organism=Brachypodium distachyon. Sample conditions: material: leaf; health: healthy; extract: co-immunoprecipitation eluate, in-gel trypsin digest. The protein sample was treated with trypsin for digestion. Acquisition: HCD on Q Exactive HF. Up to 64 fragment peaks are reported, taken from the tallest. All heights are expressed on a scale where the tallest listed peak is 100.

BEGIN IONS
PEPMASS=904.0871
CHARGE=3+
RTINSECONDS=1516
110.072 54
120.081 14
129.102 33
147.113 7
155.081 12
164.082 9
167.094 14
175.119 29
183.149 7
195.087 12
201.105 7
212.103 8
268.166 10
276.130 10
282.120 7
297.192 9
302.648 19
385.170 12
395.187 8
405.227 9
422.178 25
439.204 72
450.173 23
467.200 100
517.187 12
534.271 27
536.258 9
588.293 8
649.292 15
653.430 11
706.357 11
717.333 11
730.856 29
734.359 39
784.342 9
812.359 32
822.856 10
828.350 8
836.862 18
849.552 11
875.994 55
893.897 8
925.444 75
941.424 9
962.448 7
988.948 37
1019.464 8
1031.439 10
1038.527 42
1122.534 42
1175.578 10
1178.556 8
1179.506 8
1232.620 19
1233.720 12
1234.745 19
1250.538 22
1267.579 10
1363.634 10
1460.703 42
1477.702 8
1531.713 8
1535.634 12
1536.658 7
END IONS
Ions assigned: 175.12 y1; 405.23 y3; 534.27 y4; 649.29 y5; 812.36 y6; 925.44 y7; 1038.53 y8; 1175.58 y9; 588.29 y9 2+; 1232.62 y10; 1363.63 y11; 1460.70 y12; 730.86 y12 2+; 1531.71 y13; 988.95 y17 2+; 1122.53 y20 2+; 467.20 b5; 734.36 b8; 962.45 b10; 1019.46 b11; 1179.51 b12; 1250.54 b13; 1535.63 b16; 836.86 b17 2+; 450.17 b5-NH3; 717.33 b8-NH3; 828.35 b17-NH3 2+; 941.42 b19-NH3 2+; 439.20 a5; 706.36 a8; 155.08 internal PG; 167.09 internal GH-CO; 195.09 internal GH; 268.17 internal PGL; 282.12 internal SGH; 517.19 internal PMGC(cam)A; 110.07 immonium H
Top hit: ANSGHPGLPMGC(cam)APMGHILYDEVMR
Estimated confidence: very strong
Competing matches: none found
PTMs: carbamidomethylation on C12
Precursor error: +4.1 ppm
Bond coverage: 16 of 24
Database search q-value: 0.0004
Source protein: transketolase (LOC100837200, I1H1V5)
Location: 100-124
Taxon: Brachypodium distachyon